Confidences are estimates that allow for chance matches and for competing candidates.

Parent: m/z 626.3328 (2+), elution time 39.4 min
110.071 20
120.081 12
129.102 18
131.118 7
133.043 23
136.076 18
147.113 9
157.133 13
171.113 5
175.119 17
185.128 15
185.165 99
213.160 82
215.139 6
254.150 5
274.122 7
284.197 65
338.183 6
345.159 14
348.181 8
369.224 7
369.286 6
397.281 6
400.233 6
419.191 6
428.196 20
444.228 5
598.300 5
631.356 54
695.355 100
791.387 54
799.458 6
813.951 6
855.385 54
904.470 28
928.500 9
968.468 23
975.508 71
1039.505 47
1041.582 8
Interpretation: VIALC[+57.0215]PIM[+15.9949]YR
Reliability: 99%
Runners-up: nothing close
PTMs: carbamidomethylation on C5 and oxidation on M8
Theoretical neutral mass: 1250.6515 Da
Share of listed intensity explained: 86%
Backbone bonds with an ion: 7 of 9
Observed mass: 1250.651 Da
What each peak is:
110.071 20 ?
120.081 12 ?
129.102 18 ?
131.118 7 ?
133.043 23 imm(C(cam))
136.076 18 imm(Y)
147.113 9 ?
157.133 13 internal-IA-CO
171.113 5 ?
175.119 17 y1+
185.128 15 internal-IA
185.165 99 a2+
213.160 82 b2+
215.139 6 ?
254.150 5 ?
274.122 7 internal-LC[+57.0215]
284.197 65 b3+
338.183 6 y2+
345.159 14 internal-ALC[+57.0215]
348.181 8 y5++
369.224 7 ?
369.286 6 a4+
397.281 6 b4+
400.233 6 ?
419.191 6 ?
428.196 20 y6++
444.228 5 ?
598.300 5 y4+
631.356 54 y5-CH4SO+
695.355 100 y5+
791.387 54 y6-CH4SO+
799.458 6 ?
813.951 6 ?
855.385 54 y6+
904.470 28 y7-CH4SO+
928.500 9 ?
968.468 23 y7+
975.508 71 y8-CH4SO+
1039.505 47 y8+
1041.582 8 ?

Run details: Sample: Prevotella intermedia ATCC 25611 = DSM 20706. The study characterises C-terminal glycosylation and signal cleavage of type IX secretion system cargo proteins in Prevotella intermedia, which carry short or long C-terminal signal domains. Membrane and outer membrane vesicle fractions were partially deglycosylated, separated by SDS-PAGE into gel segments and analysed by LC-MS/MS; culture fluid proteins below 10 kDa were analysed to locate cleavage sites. Cleavage enzyme: trypsin. Measured on Orbitrap Fusion Lumos.